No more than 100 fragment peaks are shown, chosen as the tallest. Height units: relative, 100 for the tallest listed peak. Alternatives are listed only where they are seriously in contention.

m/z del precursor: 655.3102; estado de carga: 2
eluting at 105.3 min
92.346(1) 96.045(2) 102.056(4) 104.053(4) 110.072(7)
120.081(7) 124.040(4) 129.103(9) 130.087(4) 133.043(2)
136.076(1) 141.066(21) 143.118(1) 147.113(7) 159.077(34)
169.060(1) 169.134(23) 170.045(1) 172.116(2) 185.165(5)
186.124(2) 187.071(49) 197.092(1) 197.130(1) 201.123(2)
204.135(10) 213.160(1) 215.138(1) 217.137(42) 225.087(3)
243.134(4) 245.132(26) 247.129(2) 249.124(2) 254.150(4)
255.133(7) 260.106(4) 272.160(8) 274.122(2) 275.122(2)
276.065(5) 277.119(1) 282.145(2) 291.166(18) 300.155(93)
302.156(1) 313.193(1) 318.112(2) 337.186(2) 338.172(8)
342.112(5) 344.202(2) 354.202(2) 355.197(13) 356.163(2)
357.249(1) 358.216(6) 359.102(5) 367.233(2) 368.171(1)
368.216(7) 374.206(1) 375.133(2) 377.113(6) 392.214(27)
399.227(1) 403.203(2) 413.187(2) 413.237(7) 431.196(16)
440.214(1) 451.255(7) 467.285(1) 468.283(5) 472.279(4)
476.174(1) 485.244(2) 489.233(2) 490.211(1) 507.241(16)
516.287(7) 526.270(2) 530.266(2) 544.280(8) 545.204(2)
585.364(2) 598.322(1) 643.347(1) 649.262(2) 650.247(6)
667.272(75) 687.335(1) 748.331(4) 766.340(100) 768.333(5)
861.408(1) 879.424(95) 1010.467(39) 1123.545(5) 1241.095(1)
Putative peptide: GELMLVC(cam)DTSGK
P(correct): 99%
Mods: carbamidomethylation on C7
Theoretical neutral mass: 1308.6054 Da
Error: +0.4 ppm
Matched intensity: 80%
Bonds covered: 10 of 11
Measured neutral mass: 1308.606 Da
Residues whose order the peaks leave open: G1-E2
Assigned peaks: 147.113 (y1); 204.135 (y2); 291.166 (y3); 392.214 (y4); 507.241 (y5); 667.272 (y6); 766.340 (y7); 879.424 (y8); 440.214 (y8^2+); 1010.467 (y9); 1123.545 (y10); 187.071 (b2); 300.155 (b3); 431.196 (b4); 544.280 (b5); 643.347 (b6); 129.103 (y1-H2O); 130.087 (y1-NH3); 186.124 (y2-H2O); 374.206 (y4-H2O); 489.233 (y5-H2O); 490.211 (y5-NH3); 649.262 (y6-H2O); 650.247 (y6-NH3); 748.331 (y7-H2O); 861.408 (y8-H2O); 169.060 (b2-H2O); 282.145 (b3-H2O); 413.187 (b4-H2O); 526.270 (b5-H2O); 159.077 (a2); 272.160 (a3); 403.203 (a4); 516.287 (a5); 185.165 (int. LV-CO); 213.160 (int. LV); 215.138 (int. EL-CO); 217.137 (int. LM-CO); 243.134 (int. EL); 245.132 (int. LM); 260.106 (int. VC(cam)); 276.065 (int. C(cam)D); 344.202 (int. MLV); 358.216 (int. LML); 359.102 (int. C(cam)DT-H2O); 375.133 (int. VC(cam)D); 377.113 (int. C(cam)DT); 102.056 (immonium E); 104.053 (immonium M); 133.043 (immonium C(cam))

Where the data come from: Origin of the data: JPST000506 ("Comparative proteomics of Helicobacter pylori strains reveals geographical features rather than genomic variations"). The protease here was trypsin.